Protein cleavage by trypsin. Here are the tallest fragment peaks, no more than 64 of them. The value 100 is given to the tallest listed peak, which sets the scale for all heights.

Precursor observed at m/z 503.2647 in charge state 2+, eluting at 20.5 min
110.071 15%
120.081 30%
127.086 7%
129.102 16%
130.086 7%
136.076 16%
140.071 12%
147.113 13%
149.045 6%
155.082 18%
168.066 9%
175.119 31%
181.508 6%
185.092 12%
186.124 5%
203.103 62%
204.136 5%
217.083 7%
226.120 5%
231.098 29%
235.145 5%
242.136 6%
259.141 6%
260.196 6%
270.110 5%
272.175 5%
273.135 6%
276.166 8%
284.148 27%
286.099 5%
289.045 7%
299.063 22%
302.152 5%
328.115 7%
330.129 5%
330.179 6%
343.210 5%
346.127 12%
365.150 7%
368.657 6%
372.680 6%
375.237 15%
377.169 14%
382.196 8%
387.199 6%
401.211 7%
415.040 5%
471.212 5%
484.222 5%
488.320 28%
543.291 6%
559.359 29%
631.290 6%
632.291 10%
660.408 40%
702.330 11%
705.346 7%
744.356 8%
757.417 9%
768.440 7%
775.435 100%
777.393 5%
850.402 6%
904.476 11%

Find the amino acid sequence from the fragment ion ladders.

Neutral precursor mass: 1004.515 Da, from m/z 503.2647 at charge 2+.

y series (read from the C-terminus; start 19.018, water plus a proton):
y1 175.119: +156.101 = R
y2 276.166: +101.047 = T
y3 375.237: +99.071 = V
y4 488.320: +113.083 = L/I
y5 559.359: +71.039 = A
y6 660.408: +101.049 = T
y7 775.435: +115.027 = D
y8 904.476: +129.041 = E
Final y -> MH+: 101.05 = T

Starting from a proton (1.007), the b series reads from the N-terminus:
b2 231.098: +230.091 = possibly E + T, or M + V
b3 346.127: +115.029 = D
b ion 631.290: +285.163 = possibly E + R, or V + W
What remains between the final b ion and the whole peptide (MH+, less water)? 356.22 = a gap (residues unknown)

The peptide TEDTALVTR is the match, with a theoretical mass of 1004.514 Da. The steps do not tell L from I, so the letters chosen there are not shown by the ladders.

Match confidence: 99%
Ions assigned: y1 at 175.119, y2 at 276.166, y3 at 375.237, y4 at 488.320, y5 at 559.359, y6 at 660.408, y7 at 775.435, y8 at 904.476, b2 at 231.098, b3 at 346.127, b6 at 631.290, y2-NH3 at 259.141, y7-H2O at 757.417, b3-H2O at 328.115, a2 at 203.103, int. DT at 217.083